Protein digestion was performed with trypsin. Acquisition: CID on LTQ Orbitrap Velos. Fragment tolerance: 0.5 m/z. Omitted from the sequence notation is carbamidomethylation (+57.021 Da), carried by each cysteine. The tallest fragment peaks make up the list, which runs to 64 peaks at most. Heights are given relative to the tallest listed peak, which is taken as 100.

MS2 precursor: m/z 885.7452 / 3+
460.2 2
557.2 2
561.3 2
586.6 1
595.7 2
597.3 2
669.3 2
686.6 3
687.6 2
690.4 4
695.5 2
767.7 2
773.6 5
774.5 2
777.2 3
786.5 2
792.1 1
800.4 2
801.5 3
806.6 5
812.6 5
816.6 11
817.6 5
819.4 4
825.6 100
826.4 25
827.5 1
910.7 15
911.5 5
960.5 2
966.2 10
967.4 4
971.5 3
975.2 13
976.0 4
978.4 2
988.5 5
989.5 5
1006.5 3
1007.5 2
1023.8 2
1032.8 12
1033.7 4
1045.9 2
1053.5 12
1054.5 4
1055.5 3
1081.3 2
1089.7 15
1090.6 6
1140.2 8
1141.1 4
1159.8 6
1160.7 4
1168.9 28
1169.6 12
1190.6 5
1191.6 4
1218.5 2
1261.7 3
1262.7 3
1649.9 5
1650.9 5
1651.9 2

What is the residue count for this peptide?
Residue count: 24.

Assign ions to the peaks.
561.3 y5, 690.4 y6, 801.5 y7-H2O, 816.6 y14-H2O^2+, 819.4 y7, 825.6 y14^2+, 910.7 y16^2+, 975.2 y17^2+, 988.5 b10-H2O, 1006.5 b10, 1007.5 b10 M+1, 1032.8 y18^2+, 1053.5 y9, 1054.5 y9 M+1, 1089.7 y19^2+, 1140.2 y20^2+ or b21^2+, 1168.9 y21^2+, 1190.6 y10, 1191.6 y10 M+1, 1261.7 y11, 1262.7 y11 M+1

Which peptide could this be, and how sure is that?
  YGVGTNDEGIPYQAHSFEELAAMR: firm, 99%

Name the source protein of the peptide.
RNA polymerase sigma factor (rpoD, Q601Y8, Mesomycoplasma hyopneumoniae), residues 622 to 645.

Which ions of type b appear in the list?
b10.